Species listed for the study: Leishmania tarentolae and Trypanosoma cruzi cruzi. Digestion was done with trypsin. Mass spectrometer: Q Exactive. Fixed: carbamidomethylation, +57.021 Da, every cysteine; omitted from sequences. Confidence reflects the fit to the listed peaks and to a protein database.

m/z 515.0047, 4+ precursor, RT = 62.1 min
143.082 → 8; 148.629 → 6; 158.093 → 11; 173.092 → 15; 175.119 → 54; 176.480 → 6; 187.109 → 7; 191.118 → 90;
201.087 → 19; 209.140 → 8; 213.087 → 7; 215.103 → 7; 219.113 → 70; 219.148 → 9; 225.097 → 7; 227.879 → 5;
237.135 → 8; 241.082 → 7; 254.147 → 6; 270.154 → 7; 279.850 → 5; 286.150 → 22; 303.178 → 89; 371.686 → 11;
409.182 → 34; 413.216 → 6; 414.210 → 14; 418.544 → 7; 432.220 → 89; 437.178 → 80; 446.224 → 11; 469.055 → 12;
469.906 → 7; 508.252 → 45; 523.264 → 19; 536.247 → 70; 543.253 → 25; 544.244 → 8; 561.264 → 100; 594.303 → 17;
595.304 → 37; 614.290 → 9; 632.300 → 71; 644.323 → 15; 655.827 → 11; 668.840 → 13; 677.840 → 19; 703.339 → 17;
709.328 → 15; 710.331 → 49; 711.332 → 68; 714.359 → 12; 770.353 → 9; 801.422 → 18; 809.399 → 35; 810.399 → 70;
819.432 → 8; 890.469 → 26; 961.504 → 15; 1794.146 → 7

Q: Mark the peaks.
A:
175.119  y1
303.178  y2
432.220  y3
561.264  y4
632.300  y5
703.339  y6
644.323  y11++
213.087  b2
437.178  b4
536.247  b5
770.353  b7
418.544  b11+++
677.840  b12++
158.093  y1-NH3
286.150  y2-NH3
414.210  y3-H2O
543.253  y4-H2O
614.290  y5-H2O
668.840  b12-H2O++
409.182  a4
508.252  a5
143.082  internal AA
173.092  internal TA
201.087  internal AE
209.140  internal HV-CO
225.097  internal SH
237.135  internal HV

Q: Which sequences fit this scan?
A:
* (-17.03)-QTSHVPHVRPMTAAEEQR	0.99

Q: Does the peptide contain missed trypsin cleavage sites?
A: None present.

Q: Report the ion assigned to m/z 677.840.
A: What appears at m/z 677.840 is b12++, namely the first 12 residues (QTSHVPHVRPMT), charge 2+.